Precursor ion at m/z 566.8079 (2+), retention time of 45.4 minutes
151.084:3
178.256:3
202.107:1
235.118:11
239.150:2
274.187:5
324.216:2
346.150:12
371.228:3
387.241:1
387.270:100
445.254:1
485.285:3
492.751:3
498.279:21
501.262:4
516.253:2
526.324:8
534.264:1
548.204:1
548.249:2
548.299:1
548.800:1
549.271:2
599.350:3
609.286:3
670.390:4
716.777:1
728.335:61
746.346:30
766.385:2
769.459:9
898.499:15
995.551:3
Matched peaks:
| m/z | ion |
|---|---|
| 387.270 | y3 |
| 599.350 | y5 |
| 670.390 | y6 |
| 769.459 | y7 |
| 898.499 | y8 |
| 995.551 | y9 |
| 498.279 | y9^2+ |
| 235.118 | b2 |
| 534.264 | b5 |
| 746.346 | b7 |
| 501.262 | b9^2+ |
| 346.150 | b3-H2O |
| 516.253 | b5-H2O |
| 728.335 | b7-H2O |
| 492.751 | b9-NH3^2+ |
| 609.286 | int PEVAPD |
Proposed sequence: HPEVAPDVRL
Estimated confidence: 99%
Monoisotopic mass: 1131.6037 Da; Bonds covered: 7 of 9; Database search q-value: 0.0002; Order taken from the database: P6-D7, V8-R9

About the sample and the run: The specimen is from Homo sapiens. The sample: material: brain tumor tissue; clinical group: medulloblastoma; extract: HLA class I immunoprecipitation (W6/32). Was there a digestion step? No, the peptides were measured without protease treatment. Acquired on Orbitrap Fusion Lumos with CID.